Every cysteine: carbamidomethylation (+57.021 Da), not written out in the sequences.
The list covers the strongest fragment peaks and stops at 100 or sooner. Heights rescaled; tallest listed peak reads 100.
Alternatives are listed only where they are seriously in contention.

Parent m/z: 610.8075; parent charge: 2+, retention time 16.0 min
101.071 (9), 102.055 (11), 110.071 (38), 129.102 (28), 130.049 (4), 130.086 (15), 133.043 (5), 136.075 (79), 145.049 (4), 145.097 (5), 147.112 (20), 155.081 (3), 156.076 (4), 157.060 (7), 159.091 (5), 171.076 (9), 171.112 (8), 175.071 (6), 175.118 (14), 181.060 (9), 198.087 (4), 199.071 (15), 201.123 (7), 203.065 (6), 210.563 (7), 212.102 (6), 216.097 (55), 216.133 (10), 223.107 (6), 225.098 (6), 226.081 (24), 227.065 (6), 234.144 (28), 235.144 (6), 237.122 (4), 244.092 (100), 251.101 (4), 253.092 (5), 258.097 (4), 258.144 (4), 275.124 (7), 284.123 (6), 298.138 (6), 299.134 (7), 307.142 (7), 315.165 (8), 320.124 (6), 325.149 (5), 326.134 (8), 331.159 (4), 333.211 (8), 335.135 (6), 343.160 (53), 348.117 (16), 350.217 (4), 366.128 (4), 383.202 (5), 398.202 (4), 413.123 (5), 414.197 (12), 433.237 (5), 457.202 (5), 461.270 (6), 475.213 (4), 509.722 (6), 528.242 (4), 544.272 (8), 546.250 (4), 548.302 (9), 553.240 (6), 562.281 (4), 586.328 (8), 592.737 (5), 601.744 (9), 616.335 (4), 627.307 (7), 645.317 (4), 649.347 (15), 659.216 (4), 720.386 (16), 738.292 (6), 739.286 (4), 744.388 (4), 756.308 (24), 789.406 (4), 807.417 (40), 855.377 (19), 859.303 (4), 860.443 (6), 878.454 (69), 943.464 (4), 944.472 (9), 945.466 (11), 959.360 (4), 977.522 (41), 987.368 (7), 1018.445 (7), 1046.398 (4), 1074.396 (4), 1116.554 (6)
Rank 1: NEVASATSQVSK
Est. probability: 99%
Chemical formula: C49H85N15O21
Calculated mass: 1219.6044 Da
Peak assignments:
m/z 101.071: imm Q
m/z 102.055: imm E
m/z 129.102: y1-H2O
m/z 130.086: y1-NH3
m/z 147.112: y1
m/z 171.112: internal VA
m/z 216.097: a2
m/z 216.133: y2-H2O
m/z 226.081: b2-H2O
m/z 227.065: b2-NH3
m/z 234.144: y2
m/z 244.092: b2
m/z 258.144: internal VAS
m/z 315.165: a3
m/z 325.149: b3-H2O
m/z 326.134: b3-NH3
m/z 331.159: internal ASAT
m/z 333.211: y3
m/z 343.160: b3
m/z 414.197: b4
m/z 461.270: y4
m/z 548.302: y5
m/z 649.347: y6
m/z 720.386: y7
m/z 789.406: y8-H2O
m/z 807.417: y8
m/z 860.443: y9-H2O
m/z 878.454: y9
m/z 977.522: y10

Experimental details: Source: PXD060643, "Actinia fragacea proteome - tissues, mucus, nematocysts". Derived from Actinia fragacea. Recorded for this sample: extract: SDT buffer protein extract, trypsin digest. Protease: trypsin. Setup: Q Exactive HF, HCD.